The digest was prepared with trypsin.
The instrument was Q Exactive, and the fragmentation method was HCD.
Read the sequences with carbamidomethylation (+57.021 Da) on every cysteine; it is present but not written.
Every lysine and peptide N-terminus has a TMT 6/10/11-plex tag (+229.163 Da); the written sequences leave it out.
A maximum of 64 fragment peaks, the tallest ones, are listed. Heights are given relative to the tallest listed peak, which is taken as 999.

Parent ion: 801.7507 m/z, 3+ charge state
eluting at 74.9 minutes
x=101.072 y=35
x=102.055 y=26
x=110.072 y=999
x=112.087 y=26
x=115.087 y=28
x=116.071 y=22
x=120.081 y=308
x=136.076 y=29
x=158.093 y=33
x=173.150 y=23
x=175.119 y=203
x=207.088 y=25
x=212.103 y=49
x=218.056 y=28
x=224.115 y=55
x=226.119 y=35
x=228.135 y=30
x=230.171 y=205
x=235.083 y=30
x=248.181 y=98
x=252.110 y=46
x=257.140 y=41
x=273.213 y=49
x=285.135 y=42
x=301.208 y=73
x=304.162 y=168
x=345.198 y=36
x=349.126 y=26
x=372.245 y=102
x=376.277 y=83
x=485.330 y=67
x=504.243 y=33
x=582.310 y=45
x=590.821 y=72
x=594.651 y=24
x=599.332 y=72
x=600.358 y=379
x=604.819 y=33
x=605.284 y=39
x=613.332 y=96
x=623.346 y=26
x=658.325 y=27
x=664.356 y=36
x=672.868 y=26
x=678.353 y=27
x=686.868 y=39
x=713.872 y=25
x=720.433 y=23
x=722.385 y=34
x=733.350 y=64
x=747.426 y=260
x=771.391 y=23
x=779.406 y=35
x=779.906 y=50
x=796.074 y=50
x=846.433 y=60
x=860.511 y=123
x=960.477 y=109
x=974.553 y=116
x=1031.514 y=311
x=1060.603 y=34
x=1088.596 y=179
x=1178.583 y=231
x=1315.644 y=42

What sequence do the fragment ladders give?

For precursor m/z 801.7507 and charge 3+: neutral mass 2402.230 Da.

y-ion series, C-terminus onward, starting at 19.018 (water plus a proton):
y1 175.119: +156.101 = R
y2 304.162: +129.043 = E
y4 504.243: +200.081 = tentatively A + E, order unknown
y6 733.350: +229.107 = tentatively Q + T, order unknown
y7 846.433: +113.083 = L/I
y8 960.477: +114.044 = N
y9 1031.514: +71.037 = A
y10 1178.583: +147.069 = F
y11 1315.644: +137.061 = H
Gap between the last y ion and the whole peptide (MH+): 1087.59 = an unread stretch

For the b series, read from the N-terminus and start from a proton (1.007):
b1 301.208: +300.201 = A with the terminal +229.16
b2 372.245: +71.037 = A
b3 485.330: +113.085 = L/I
b4 600.358: +115.028 = D
b5 747.426: +147.068 = F
b6 860.511: +113.085 = L/I
b7 974.553: +114.042 = N
b8 1088.596: +114.043 = N

Result: AALDFLNNHFANL<gap 229.107><gap 200.081>ER, incomplete where a mass is shown. L = Leu or Ile.

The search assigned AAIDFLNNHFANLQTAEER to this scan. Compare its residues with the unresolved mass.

229.107 = QT (calculated 229.106)
200.081 = AE (calculated 200.080)
Calculated mass 2402.218 Da; observed 2402.230 Da.

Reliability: near certain, 99%
Marked peaks:
Imm-Q	101.072
Imm-E	102.055
Imm-H	110.072
Imm-R-NH3	112.087
Imm-F	120.081
y1-NH3+	158.093
y1+	175.119
int(NH-CO)	224.115
int(LN)	228.135
cleaved tag	230.171
int(NH)	252.110
int(HF-CO)	257.140
a1+	273.213
int(HF)	285.135
b1+	301.208
y2+	304.162
b2+	372.245
b3+	485.330
y4+	504.243
b4+	600.358
b9-NH3++	604.819
b9++	613.332
y11++	658.325
b10-NH3++	678.353
b10++	686.868
b11-NH3++	713.872
b11++	722.385
y6+	733.350
b5+	747.426
b12++	779.406
b12++ 13C	779.906
parent-NH3+++	796.074
y7+	846.433
b6+	860.511
y8+	960.477
b7+	974.553
y9+	1031.514
a8+	1060.603
b8+	1088.596
y10+	1178.583
y11+	1315.644